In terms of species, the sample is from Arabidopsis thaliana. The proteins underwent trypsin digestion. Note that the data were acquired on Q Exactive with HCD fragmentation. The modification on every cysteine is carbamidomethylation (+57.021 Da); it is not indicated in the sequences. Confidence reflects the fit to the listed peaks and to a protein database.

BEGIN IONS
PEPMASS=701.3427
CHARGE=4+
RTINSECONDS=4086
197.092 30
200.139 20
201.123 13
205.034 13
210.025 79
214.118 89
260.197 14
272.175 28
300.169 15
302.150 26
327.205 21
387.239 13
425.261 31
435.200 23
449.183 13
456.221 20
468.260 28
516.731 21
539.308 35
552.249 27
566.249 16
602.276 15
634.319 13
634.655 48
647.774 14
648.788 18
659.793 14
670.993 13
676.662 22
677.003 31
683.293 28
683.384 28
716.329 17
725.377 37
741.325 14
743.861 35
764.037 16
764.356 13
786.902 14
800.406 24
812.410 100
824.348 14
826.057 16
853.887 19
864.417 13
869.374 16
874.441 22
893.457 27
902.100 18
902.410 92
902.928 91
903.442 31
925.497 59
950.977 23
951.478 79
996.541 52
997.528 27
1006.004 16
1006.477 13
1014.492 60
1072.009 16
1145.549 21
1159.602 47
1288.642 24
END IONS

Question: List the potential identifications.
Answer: {"VNLWFDPSRDFHEYAISWNHLR": "99%"}

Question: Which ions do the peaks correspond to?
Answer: y(6) at 812.41 | b(2) at 214.12 | y(16)^2 at 1014.49 | y(7) at 925.50 | y(8) at 996.54 | y(9) at 1159.60 | y(5) at 725.38 | y(4) at 539.31 | y(3) at 425.26 | y(16)^3 isotope at 677.00 | b(2)-NH3 at 197.09 | y(10) at 1288.64 | y(16)^3 at 676.66 | b(3) at 327.21 | y(18)^2 at 1145.55 | DPSR internal at 456.22 | y(17)^2 at 1072.01 | y(19)^3 at 826.06 | y(18)^3 at 764.04 | y(12)^2 at 786.90 | WFD internal at 449.18

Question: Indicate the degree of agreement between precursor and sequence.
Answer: The error is -1.6 ppm, given a calculated m/z of 701.3438.

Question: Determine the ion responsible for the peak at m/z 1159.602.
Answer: That peak, m/z 1159.602, is y(9): the last 9 residues (YAISWNHLR), charge 1+.

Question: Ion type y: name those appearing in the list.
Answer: y3, y4, y5, y6, y7, y8, y9, y10, y12, y16, y17, y18 and y19.

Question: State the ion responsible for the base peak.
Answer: The peak at m/z 812.410 belongs to y(6), i.e. the last 6 residues (SWNHLR), charge 1+.